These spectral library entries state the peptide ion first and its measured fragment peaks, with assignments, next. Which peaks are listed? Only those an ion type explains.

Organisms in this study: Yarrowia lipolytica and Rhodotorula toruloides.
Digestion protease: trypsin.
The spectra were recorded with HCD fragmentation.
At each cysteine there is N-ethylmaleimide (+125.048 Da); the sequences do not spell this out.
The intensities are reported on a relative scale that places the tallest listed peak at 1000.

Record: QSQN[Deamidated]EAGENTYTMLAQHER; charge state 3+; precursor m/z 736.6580
'136.075' '265' [Imm-Y]
'175.118' '138' [y1]
'188.102' '100' [a2]
'198.086' '108' [b2-H2O]
'199.070' '92' [b2-NH3]
'216.097' '183' [b2]
'244.092' '61' [internal QN[Deamidated]]
'245.075' '74' [internal N[Deamidated]E]
'304.160' '121' [y2]
'327.129' '212' [b3-NH3]
'377.204' '86' [y6 2+]
'441.220' '209' [y3]
'442.156' '151' [b4-NH3]
'442.724' '62' [y7 2+]
'493.247' '145' [y8 2+]
'569.279' '271' [y4]
'570.213' '84' [b5-H2O]
'571.203' '65' [b5-NH3]
'574.779' '108' [y9 2+]
'625.303' '94' [y10 2+]
'640.315' '671' [y5]
'682.322' '191' [y11 2+]
'730.654' '709' [prec-H2O 3+]
'746.845' '147' [y12 2+]
'753.399' '577' [y6]
'766.345' '82' [y13-H2O 2+]
'766.838' '102' [y13-NH3 2+]
'775.356' '658' [y13 2+]
'801.872' '145' [y14-H2O 2+]
'802.363' '90' [y14-NH3 2+]
'810.874' '804' [y14 2+]
'827.314' '75' [b8-H2O]
'866.389' '125' [y15-H2O 2+]
'875.396' '233' [y15 2+]
'884.440' '541' [y7]
'923.905' '113' [y16-H2O 2+]
'924.396' '91' [y16-NH3 2+]
'932.909' '496' [y16 2+]
'941.359' '91' [b9-H2O]
'985.486' '1000' [y8]
'987.930' '126' [y17-H2O 2+]
'996.945' '80' [y17 2+]
'1040.448' '138' [y18 2+]
'1042.407' '185' [b10-H2O]
'1148.549' '484' [y9]
'1249.604' '148' [y10]
'1306.522' '68' [b12-H2O]
Assignment confidence: highly likely

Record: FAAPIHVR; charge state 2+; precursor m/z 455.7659
'110.071' '199' [Imm-H]
'120.080' '924' [Imm-F]
'158.093' '91' [y1-NH3]
'175.118' '332' [y1]
'191.117' '391' [a2]
'219.112' '578' [b2]
'274.186' '261' [y2]
'290.148' '177' [b3]
'311.195' '704' [y5 2+]
'346.713' '506' [y6 2+]
'411.244' '263' [y3]
'524.330' '148' [y4]
'621.380' '1000' [y5]
'692.419' '475' [y6]
'763.449' '171' [y7]
Assignment confidence: almost certain

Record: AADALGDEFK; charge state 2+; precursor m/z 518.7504
'115.086' '458' [a2]
'120.080' '90' [Imm-F]
'129.102' '80' [y1-H2O]
'130.086' '70' [y1-NH3]
'143.081' '401' [b2]
'147.112' '133' [y1]
'159.076' '82' [internal AD-CO]
'187.071' '104' [internal AD]
'258.109' '578' [b3]
'294.181' '166' [y2]
'300.156' '45' [internal DAL]
'301.151' '89' [a4]
'302.098' '96' [internal GDE]
'329.146' '233' [b4]
'371.193' '74' [internal ADAL]
'405.212' '99' [y3-H2O]
'414.235' '56' [a5]
'423.224' '96' [y3]
'442.231' '52' [b5]
'538.254' '59' [y4]
'595.273' '896' [y5]
'708.357' '655' [y6]
'779.394' '392' [y7]
'876.411' '43' [y8-H2O]
'894.421' '1000' [y8]
'965.454' '109' [y9]
Assignment confidence: almost certain

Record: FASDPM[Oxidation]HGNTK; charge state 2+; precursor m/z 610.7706
'110.070' '86' [Imm-H]
'120.080' '695' [Imm-F]
'129.101' '145' [y1-H2O]
'147.111' '101' [y1]
'191.117' '643' [a2]
'219.111' '571' [b2]
'306.144' '107' [b3]
'400.689' '506' [y7 2+]
'403.163' '124' [b4-H2O]
'419.224' '121' [y4]
'421.169' '303' [b4]
'458.203' '133' [y8 2+]
'492.712' '81' [y9-H2O 2+]
'501.717' '473' [y9 2+]
'537.237' '222' [y10 2+]
'556.282' '179' [y5]
'578.772' '545' [prec-CH4SO 2+]
'601.766' '292' [prec-H2O 2+]
'639.316' '77' [y6-CH4SO]
'736.374' '383' [y7-CH4SO]
'800.369' '1000' [y7]
'915.401' '156' [y8]
'938.431' '138' [y9-CH4SO]
'1002.430' '457' [y9]
Assignment confidence: highly likely